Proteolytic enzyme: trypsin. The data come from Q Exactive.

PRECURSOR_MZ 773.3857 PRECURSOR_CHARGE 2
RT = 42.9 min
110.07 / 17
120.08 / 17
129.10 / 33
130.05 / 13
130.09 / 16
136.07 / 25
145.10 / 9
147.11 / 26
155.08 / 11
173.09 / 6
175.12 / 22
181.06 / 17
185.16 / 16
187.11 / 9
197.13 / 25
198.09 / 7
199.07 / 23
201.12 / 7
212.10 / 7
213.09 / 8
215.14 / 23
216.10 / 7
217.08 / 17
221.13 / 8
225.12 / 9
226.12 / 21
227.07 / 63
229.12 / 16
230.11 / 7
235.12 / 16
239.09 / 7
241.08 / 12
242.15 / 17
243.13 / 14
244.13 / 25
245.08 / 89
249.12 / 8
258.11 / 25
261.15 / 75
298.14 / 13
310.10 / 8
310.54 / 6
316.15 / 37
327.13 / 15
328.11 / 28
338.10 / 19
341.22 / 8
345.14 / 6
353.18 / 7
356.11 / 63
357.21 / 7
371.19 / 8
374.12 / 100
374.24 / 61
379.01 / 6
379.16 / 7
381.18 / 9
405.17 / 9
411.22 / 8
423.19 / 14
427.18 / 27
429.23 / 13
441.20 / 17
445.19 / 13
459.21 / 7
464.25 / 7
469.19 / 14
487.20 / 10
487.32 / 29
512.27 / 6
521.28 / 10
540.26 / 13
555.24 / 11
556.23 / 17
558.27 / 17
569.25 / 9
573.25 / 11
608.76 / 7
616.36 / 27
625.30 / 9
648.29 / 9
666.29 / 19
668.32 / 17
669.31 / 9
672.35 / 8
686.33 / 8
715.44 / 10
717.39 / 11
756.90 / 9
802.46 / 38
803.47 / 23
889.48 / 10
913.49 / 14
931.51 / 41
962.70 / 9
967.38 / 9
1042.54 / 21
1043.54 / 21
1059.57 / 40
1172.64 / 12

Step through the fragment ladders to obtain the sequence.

A precursor at m/z 773.3857 with charge 2+ means a neutral mass of 1544.757 Da.

y series read C-terminus first; origin at water plus a proton (19.018):
y1 147.11: +128.09 = K
y2 261.15: +114.04 = N
y3 374.24: +113.09 = L/I
y4 487.32: +113.08 = L/I
y5 616.36: +129.04 = E
y6 715.44: +99.08 = V
y7 802.46: +87.02 = S
y8 931.51: +129.05 = E
y9 1059.57: +128.06 = Q
y10 1172.64: +113.07 = L/I
The whole peptide (MH+) lies 373.12 above the last y ion, matching a gap, left open

Beginning at a proton (1.007), read the b ions from the N-terminus:
b2 245.08: +244.07 = a gap (could be D + E, or M(+15.99) + P, in either order)
b3 374.12: +129.04 = E
b4 487.20: +113.08 = L/I

Partial sequence: [244.07 Da]ELQESVELLNK. L = Leu or Ile.

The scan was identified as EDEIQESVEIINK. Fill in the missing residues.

- ED: calculated 244.070, observed 244.07
Peptide mass: 1544.757 Da (calculated).

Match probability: 99%
Fragment assignments:
147.11,y1
261.15,y2
374.24,y3
487.32,y4
616.36,y5
715.44,y6
802.46,y7
931.51,y8
1059.57,y9
1172.64,y10
245.08,b2
374.12,b3
487.20,b4
129.10,y1-H2O
130.09,y1-NH3
244.13,y2-NH3
357.21,y3-NH3
913.49,y8-H2O
1042.54,y9-NH3
521.28,y9-H2O^2
227.07,b2-H2O
356.11,b3-H2O
469.19,b4-H2O
217.08,a2
459.21,a4
187.11,int. SV
201.12,int. VE-CO
215.14,int. EI-CO
225.12,int. EI-H2O
229.12,int. VE
230.11,int. QE-CO
242.15,int. IQ
243.13,int. EI
258.11,int. QE
298.14,int. ESV-H2O
316.15,int. ESV
327.13,int. QES-H2O
341.22,int. IIN
345.14,int. QES
353.18,int. EIQ-H2O
371.19,int. EIQ
429.23,int. SVEI
445.19,int. ESVE
1043.54,y9-NH3 13C